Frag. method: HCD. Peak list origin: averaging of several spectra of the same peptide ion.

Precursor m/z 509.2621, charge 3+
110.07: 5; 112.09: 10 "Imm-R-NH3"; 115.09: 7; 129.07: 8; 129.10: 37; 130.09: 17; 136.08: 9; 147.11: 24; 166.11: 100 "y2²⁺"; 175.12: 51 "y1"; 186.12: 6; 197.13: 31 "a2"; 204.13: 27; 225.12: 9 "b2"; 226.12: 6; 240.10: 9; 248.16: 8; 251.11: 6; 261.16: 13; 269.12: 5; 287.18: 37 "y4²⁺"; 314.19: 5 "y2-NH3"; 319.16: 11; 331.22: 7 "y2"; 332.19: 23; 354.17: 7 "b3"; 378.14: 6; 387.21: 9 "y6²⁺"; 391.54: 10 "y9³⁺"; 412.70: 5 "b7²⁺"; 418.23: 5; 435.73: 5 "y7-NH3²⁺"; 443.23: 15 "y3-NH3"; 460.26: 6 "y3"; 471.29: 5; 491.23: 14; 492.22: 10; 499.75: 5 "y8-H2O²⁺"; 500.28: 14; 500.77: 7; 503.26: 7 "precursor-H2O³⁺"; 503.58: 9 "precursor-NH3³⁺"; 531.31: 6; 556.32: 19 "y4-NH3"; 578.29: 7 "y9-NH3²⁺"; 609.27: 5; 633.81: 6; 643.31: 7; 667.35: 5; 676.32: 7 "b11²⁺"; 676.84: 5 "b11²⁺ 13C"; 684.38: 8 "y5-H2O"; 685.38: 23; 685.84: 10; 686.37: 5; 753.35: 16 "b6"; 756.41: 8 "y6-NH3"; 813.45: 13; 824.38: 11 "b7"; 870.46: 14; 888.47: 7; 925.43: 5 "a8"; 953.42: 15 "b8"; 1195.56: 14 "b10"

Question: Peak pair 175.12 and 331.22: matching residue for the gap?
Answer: The spacing comes out at 156.10. That corresponds to arginine (R), residue mass 156.10.

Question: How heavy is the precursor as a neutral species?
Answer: First m/z − 1.00728, then × 3: 1524.764 Da.

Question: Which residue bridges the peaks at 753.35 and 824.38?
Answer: It works out to 71.03, which fits alanine (A) (residue mass 71.04).

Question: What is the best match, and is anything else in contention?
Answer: {"Q[Gln->pyro-Glu]LERENAELERR": "confident"}